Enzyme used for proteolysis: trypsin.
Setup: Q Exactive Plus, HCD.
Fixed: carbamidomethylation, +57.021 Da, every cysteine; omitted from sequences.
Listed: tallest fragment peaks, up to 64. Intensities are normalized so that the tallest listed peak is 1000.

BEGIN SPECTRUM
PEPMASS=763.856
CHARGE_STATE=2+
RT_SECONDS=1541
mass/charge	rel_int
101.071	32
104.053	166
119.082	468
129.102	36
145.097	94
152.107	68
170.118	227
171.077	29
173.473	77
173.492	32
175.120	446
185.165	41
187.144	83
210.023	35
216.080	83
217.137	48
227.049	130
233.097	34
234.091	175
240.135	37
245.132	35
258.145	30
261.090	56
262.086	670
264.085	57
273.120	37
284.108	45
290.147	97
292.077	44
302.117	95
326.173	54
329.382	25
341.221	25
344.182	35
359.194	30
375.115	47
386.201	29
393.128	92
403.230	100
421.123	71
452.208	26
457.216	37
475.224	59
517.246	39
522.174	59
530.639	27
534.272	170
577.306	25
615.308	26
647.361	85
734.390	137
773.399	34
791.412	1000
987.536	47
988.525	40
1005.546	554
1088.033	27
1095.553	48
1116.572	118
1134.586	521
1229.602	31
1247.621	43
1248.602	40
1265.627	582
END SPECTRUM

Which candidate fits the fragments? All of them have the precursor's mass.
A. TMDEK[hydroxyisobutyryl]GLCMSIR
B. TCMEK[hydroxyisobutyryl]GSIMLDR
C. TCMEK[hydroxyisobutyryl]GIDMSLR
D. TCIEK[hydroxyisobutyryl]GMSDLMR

TCMEK[hydroxyisobutyryl]GSIMLDR, candidate B.

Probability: 0.90
Ions assigned:
immonium M: 104.053
y1: 175.120
int IM-CO: 217.137
int ME-CO: 233.097
a2: 234.091
int GSI-H2O: 240.135
int IM: 245.132
int GSI: 258.145
int ME: 261.090
b2: 262.086
int CM-CO: 264.085
y2-NH3: 273.120
y2: 290.147
int CM: 292.077
int EK[hydroxyisobutyryl]-H2O: 326.173
int EK[hydroxyisobutyryl]: 344.182
int K[hydroxyisobutyryl]GS: 359.194
b3-H2O: 375.115
y3-NH3: 386.201
b3: 393.128
y3: 403.230
int CME: 421.123
int MEK[hydroxyisobutyryl]-H2O: 457.216
int MEK[hydroxyisobutyryl]: 475.224
y4-NH3: 517.246
b4: 522.174
y4: 534.272
y5: 647.361
y6: 734.390
y7-H2O: 773.399
y7: 791.412
y8-H2O: 987.536
y8-NH3: 988.525
y8: 1005.546
y9-H2O: 1116.572
y9: 1134.586
y10-H2O: 1247.621
y10-NH3: 1248.602
y10: 1265.627